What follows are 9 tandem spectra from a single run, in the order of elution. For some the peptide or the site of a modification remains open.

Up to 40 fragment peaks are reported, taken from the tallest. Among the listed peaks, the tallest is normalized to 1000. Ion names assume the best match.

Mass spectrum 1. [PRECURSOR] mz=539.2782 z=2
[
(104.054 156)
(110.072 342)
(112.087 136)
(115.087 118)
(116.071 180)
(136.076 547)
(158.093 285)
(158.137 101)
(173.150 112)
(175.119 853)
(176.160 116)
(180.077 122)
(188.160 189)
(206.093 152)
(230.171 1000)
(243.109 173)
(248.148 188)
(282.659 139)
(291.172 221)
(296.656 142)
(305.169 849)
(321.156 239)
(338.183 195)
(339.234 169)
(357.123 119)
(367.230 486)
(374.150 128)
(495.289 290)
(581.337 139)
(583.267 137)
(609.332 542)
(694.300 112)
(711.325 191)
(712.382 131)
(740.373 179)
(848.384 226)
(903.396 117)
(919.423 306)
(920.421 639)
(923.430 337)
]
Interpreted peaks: -
Leading candidate: not identified

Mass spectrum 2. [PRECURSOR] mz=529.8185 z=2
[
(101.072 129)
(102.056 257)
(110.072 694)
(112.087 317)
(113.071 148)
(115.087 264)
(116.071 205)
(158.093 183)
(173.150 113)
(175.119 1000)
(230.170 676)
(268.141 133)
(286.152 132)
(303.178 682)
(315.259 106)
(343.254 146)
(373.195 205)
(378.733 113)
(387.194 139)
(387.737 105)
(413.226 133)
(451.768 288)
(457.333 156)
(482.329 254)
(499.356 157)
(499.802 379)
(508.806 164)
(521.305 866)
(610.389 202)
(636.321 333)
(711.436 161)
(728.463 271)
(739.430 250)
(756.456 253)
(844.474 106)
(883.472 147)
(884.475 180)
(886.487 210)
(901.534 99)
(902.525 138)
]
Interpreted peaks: -
Leading candidate: no peptide assigned

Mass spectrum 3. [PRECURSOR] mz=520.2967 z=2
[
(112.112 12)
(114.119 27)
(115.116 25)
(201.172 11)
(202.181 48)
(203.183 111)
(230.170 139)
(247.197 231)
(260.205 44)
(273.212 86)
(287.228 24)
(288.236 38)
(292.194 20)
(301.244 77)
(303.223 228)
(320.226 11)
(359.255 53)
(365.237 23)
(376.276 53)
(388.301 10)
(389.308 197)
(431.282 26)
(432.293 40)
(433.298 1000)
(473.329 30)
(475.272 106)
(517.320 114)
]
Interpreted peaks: -
Leading candidate: unassigned

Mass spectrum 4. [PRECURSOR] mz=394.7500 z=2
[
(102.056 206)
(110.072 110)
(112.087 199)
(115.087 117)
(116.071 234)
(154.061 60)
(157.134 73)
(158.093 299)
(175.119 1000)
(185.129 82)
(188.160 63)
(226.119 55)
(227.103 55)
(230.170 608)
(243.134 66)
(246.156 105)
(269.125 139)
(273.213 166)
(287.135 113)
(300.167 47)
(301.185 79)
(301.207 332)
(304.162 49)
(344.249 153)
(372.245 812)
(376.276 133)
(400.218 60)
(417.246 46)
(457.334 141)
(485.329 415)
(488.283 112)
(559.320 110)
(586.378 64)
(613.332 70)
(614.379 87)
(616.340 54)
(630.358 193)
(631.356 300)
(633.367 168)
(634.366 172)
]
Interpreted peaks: -
Leading candidate: unknown

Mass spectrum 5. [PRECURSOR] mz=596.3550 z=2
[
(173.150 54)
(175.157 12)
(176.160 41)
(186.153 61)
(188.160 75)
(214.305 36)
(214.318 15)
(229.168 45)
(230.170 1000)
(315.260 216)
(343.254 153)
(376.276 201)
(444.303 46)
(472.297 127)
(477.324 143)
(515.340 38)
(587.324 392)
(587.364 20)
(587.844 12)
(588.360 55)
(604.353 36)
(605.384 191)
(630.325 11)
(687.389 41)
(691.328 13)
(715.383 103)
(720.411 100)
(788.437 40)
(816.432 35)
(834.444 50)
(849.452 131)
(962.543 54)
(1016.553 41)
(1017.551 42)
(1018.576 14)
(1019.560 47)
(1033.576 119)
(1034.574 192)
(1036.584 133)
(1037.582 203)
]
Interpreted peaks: -
Leading candidate: unidentified

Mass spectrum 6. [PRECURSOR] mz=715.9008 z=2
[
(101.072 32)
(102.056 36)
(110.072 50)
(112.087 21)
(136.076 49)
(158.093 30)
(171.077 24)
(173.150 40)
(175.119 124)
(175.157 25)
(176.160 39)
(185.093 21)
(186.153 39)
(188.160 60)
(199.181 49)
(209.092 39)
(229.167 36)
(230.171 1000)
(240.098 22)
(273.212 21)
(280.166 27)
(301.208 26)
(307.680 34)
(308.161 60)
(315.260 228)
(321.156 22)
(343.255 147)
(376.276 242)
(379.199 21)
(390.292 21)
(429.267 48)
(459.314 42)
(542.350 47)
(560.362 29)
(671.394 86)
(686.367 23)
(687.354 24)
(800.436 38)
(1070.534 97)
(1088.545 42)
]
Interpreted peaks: -
Leading candidate: unidentified

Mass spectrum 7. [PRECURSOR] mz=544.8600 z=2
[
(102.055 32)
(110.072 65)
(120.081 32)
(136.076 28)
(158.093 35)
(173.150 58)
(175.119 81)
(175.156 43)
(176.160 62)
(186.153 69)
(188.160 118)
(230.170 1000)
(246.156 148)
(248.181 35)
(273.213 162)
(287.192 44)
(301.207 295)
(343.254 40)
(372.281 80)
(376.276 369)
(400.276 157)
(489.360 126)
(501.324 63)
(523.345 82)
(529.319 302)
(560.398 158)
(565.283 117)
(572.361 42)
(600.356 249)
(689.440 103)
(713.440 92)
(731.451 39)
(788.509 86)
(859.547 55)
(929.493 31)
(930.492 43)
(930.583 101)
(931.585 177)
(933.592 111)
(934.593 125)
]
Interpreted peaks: -
Leading candidate: unassigned

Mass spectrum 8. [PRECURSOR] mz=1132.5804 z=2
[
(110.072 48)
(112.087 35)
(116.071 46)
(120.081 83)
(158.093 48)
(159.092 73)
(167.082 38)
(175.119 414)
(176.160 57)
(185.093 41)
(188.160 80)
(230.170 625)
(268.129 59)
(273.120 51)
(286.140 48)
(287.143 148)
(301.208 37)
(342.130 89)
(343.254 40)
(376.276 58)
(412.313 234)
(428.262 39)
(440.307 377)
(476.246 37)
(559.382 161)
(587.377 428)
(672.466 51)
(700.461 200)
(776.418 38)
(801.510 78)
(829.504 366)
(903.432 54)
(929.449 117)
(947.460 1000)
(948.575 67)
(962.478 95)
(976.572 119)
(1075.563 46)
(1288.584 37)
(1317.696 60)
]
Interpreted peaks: -
Leading candidate: no peptide assigned

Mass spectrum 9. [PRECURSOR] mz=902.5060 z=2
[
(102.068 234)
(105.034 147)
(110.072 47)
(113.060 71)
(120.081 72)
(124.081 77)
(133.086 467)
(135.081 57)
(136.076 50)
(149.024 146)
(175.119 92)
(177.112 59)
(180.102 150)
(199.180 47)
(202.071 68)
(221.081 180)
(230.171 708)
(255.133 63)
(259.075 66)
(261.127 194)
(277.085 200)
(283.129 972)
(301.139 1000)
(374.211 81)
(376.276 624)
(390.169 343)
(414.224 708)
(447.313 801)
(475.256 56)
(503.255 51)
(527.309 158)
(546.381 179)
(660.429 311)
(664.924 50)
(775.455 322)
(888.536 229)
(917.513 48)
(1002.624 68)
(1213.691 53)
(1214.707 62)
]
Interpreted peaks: -
Leading candidate: unassigned

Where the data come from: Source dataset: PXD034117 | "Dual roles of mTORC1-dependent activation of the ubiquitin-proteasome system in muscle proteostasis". Species sampled: Mus musculus. Experimental condition: material: skeletal muscle. The digest was prepared with trypsin. Recorded on Q Exactive HF.